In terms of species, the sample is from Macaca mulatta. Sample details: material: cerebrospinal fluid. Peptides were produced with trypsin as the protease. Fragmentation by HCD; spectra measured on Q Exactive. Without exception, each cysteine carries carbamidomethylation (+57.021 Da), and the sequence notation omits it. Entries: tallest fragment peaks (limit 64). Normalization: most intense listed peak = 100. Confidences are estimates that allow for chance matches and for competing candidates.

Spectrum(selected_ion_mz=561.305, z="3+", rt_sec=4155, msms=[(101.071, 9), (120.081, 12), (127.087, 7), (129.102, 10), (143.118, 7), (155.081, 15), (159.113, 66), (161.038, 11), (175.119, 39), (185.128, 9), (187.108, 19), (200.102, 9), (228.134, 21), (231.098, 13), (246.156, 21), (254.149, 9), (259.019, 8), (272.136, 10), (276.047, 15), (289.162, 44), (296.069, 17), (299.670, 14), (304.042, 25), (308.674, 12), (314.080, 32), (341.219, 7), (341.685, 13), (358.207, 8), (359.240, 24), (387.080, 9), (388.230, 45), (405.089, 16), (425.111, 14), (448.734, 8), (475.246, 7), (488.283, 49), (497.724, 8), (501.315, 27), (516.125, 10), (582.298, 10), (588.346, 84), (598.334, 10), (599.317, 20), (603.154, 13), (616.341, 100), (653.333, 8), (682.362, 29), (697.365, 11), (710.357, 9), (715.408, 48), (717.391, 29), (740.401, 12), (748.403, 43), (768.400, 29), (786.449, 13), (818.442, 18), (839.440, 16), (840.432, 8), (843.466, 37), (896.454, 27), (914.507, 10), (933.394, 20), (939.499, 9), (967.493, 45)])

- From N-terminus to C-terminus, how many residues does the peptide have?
  The peptide is 17 residues long.

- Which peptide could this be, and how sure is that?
  1) SVPRGEAAAGAVQELAR (99%)

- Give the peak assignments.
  {"immonium Q": 101.071, "a2+": 159.113, "y1+": 175.119, "int LA": 185.128, "b2+": 187.108, "int AAG": 200.102, "int VQ": 228.134, "y2+": 246.156, "y5-H2O++": 299.670, "y5++": 308.674, "y6++": 358.207, "y3+": 359.240, "b10++": 448.734, "b11-H2O++": 475.246, "y4+": 488.283, "int PRGEAA": 582.298, "y5-H2O+": 598.334, "y5-NH3+": 599.317, "y5+": 616.341, "b14-H2O++": 653.333, "b7+": 697.365, "b15-NH3++": 710.357, "y6+": 715.408, "a8+": 740.401, "y15++": 748.403, "b8+": 768.400, "y7+": 786.449, "b9+": 839.440, "y8+": 843.466, "b10+": 896.454, "y9+": 914.507, "a11+": 939.499, "b11+": 967.493}

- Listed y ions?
  y1, y2, y3, y4, y5, y6, y7, y8, y9 and y15.